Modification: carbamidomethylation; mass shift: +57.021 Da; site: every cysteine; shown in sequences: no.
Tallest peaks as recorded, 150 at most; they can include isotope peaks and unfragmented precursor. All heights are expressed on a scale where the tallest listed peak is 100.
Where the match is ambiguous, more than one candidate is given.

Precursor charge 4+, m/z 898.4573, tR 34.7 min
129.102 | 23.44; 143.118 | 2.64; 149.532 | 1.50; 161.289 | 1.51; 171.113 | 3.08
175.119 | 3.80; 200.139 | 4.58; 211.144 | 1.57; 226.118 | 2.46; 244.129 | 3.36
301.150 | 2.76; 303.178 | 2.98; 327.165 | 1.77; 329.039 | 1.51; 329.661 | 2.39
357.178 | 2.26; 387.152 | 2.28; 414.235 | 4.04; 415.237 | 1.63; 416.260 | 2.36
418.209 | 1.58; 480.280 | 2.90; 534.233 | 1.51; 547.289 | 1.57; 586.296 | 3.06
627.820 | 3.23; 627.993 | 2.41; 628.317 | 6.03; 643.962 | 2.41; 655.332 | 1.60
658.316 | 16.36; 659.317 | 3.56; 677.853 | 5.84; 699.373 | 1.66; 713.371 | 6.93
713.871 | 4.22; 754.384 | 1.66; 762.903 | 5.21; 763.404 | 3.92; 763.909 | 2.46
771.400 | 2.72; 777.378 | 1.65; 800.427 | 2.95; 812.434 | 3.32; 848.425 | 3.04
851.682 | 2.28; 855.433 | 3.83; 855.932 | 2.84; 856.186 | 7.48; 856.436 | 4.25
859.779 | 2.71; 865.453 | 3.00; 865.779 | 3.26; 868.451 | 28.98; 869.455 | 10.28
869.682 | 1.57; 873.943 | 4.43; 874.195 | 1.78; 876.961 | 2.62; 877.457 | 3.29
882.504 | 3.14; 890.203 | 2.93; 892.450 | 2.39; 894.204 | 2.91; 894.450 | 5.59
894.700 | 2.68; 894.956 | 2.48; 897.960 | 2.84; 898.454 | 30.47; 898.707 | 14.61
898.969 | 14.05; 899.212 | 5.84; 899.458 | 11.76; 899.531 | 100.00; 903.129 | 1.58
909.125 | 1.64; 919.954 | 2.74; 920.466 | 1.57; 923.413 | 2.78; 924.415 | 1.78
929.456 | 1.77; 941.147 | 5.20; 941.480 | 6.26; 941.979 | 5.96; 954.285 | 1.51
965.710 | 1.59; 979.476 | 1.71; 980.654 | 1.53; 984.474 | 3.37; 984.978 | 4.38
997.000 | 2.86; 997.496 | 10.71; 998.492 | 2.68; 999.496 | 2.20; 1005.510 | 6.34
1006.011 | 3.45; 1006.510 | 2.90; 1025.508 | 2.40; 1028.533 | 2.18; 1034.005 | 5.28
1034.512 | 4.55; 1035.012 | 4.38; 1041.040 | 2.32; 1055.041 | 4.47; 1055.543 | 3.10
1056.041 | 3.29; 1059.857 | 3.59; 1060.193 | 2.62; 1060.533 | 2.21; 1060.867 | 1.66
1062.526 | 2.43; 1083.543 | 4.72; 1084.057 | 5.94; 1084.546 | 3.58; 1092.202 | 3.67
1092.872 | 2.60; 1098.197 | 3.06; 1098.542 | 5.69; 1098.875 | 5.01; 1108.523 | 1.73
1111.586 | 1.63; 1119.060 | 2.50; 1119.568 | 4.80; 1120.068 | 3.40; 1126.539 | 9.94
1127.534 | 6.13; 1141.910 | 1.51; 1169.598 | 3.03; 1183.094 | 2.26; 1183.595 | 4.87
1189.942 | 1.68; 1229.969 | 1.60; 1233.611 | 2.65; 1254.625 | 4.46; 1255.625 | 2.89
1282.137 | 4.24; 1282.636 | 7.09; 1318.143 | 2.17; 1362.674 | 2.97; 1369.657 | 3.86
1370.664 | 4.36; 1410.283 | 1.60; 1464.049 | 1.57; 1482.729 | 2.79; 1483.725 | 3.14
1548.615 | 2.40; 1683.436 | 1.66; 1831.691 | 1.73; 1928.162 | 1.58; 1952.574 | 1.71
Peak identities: 175.12 is y1; 303.18 is y2; 658.32 is y5; 329.66 is y5^2+; 868.45 is y7; 997.50 is y8; 1126.54 is y9; 1254.63 is y10; 627.82 is y10^2+; 1369.66 is y11; 1482.73 is y12; 855.43 is y14^2+; 919.95 is y15^2+; 984.47 is y16^2+; 1034.01 is y17^2+; 1083.54 is y18^2+; 1119.06 is y19^2+; 1183.09 is y20^2+; 1233.61 is y21^2+; 1282.14 is y22^2+; 1059.86 is y28^3+; 1098.20 is y29^3+; 855.93 is y30^4+; 171.11 is b2; 414.24 is b4; 771.40 is b8; 1028.53 is b10; 677.85 is b13^2+; 713.37 is b14^2+; 762.90 is b15^2+; 812.43 is b16^2+; 876.96 is b17^2+; 627.99 is b18^3+; 1005.51 is b19^2+; 1055.04 is b20^2+; 1111.59 is b21^2+; 865.45 is b24^3+; 979.48 is y8-H2O; 1108.52 is y9-H2O; 1025.51 is y17-NH3^2+; 754.38 is b8-NH3; 997.00 is b19-NH3^2+; 143.12 is a2; 894.20 is precursor-NH3^4+; 898.45 is precursor^4+; 200.14 is int AK; 211.14 is int PL; 244.13 is int KD; 301.15 is int KDG; 327.17 is int PTQ; 357.18 is int EQV; 387.15 is int EEQ; 415.24 is b4 iso1; 659.32 is y5 iso1; 713.87 is b14^2+ iso1; 763.40 is b15^2+ iso1; 763.91 is b15^2+ iso2; 856.19 is y30^4+ iso1; 856.44 is y30^4+ iso2; 869.46 is y7 iso1; 877.46 is b17^2+ iso1; 894.45 is precursor-NH3^4+ iso1; 894.70 is precursor-NH3^4+ iso2; 894.96 is precursor-NH3^4+ iso3; 898.71 is precursor^4+ iso1; 984.98 is y16^2+ iso1; 998.49 is y8 iso1; 999.50 is y8 iso2; 1006.01 is b19^2+ iso1; 1006.51 is b19^2+ iso2; 1034.51 is y17^2+ iso1; 1035.01 is y17^2+ iso2; 1055.54 is b20^2+ iso1; 1056.04 is b20^2+ iso2; 1060.19 is y28^3+ iso1; 1060.53 is y28^3+ iso2; 1060.87 is y28^3+ iso3; 1119.57 is y19^2+ iso1; 1120.07 is y19^2+ iso2; 1127.53 is y9 iso1; 1183.60 is y20^2+ iso1; 1255.63 is y10 iso1; 1282.64 is y22^2+ iso1; 1370.66 is y11 iso1; 1483.73 is y12 iso1
ID: VAKDGGDKKEPTQAVVEEQVLDKEEPLPEEQR
Probability: 0.99
Modified residues: none
Monoisotopic mass: 3589.8111 Da
Mass error: -3.1 ppm
Share of listed intensity explained: 56%
Bond coverage: 23 of 31
Precursor neutral mass: 3589.800 Da

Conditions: The biological material was derived from Homo sapiens. Sample conditions: clinical group: histologically normal; time: fetal; material: testis; extract: basic reversed-phase peptide fractionation; method: basic reversed-phase fractionation, LTQ Orbitrap Elite; fraction: 05. Fragmentation was done with HCD.